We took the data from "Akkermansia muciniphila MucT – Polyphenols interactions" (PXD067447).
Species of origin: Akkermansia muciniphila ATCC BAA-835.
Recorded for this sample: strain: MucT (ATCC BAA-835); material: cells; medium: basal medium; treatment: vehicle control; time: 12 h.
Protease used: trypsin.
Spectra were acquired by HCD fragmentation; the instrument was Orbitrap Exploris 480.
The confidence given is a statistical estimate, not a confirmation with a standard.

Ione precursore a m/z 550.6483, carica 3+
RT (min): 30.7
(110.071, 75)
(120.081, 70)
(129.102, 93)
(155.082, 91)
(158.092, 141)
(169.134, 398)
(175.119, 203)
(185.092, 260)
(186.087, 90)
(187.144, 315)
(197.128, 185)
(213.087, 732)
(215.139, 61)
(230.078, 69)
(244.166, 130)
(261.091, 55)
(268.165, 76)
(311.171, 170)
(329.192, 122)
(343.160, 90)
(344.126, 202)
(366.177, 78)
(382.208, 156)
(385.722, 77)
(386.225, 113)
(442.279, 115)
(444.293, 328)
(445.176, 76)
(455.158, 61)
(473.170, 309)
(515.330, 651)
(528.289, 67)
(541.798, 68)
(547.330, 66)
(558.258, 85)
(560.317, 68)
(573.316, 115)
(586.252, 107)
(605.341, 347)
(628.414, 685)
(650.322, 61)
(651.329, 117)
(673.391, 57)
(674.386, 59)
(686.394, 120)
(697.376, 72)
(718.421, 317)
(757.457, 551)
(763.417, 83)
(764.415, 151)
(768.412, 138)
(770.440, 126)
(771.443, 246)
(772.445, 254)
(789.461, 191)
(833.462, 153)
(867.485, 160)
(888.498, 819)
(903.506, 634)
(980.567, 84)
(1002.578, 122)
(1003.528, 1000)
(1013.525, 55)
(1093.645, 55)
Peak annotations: H immonium = 110.071, y(1)-NH3 = 158.092, y(1) = 175.119, a(2) = 187.144, b(2)-H2O = 197.128, b(2) = 215.139, y(10)^2 = 547.330, y(5) = 560.317, y(6) = 697.376, y(7) = 768.412, y(8) = 867.485, y(9) = 980.567, y(10) = 1093.645
Top hit: TLDNILIVAHGNTLR
Conf.: high, 90%
Runners-up: none found
Modifications: none | Elemental formula: C72H124N22O22 | Error: -1.8 ppm | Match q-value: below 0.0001 | Organism: Akkermansia muciniphila